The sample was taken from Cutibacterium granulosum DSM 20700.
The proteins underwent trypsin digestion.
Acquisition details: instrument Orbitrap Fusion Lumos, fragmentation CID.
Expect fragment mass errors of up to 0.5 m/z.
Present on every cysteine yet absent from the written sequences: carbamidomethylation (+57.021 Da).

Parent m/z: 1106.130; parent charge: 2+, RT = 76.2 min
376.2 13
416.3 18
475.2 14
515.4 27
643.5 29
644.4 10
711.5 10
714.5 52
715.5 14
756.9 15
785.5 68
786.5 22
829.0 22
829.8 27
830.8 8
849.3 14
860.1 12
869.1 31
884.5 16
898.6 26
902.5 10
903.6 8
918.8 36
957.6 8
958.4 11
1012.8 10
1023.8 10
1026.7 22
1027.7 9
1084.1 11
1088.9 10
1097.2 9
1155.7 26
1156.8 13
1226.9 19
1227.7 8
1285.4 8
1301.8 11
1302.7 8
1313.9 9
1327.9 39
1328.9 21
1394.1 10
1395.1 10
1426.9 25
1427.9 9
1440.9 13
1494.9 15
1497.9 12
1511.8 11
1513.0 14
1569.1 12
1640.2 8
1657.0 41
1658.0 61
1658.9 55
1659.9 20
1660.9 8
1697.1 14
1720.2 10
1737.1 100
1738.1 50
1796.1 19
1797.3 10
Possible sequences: {"YLVVPAQLTAEQIAAQVLQR": 0.99}
Chemical formula: C100H167N27O29; Theoretical neutral mass: 2210.2423 Da; Explained intensity: 62%; From protein: Thymidylate kinase (tmk, U1EYS6); Species: Cutibacterium granulosum; Observed mass: 2210.245 Da
Fragment matches: b3 = 376.2 | y3 = 416.3 | y4 = 515.4 | y5 or b6 = 643.5 | y6 = 714.5 | y6 13C = 715.5 | y7 = 785.5 | y7 13C = 786.5 | y16^2+ = 869.1 | b8 = 884.5 | y8 = 898.6 | y17^2+ = 918.8 | a9 = 957.6 | y9 = 1026.7 | y9 13C = 1027.7 | precursor-H2O^2+ = 1097.2 | y10 = 1155.7 | y10 13C = 1156.8 | y11 = 1226.9 | y11 13C = 1227.7 | b12 = 1313.9 | y12 = 1327.9 | y12 13C = 1328.9 | b13 = 1426.9 | b13 13C = 1427.9 | y13 = 1440.9 | b14 = 1497.9 | y15 = 1640.2 | b16 = 1697.1 | y16 = 1737.1 | y16 13C = 1738.1 | b17 = 1796.1 | b17 13C = 1797.3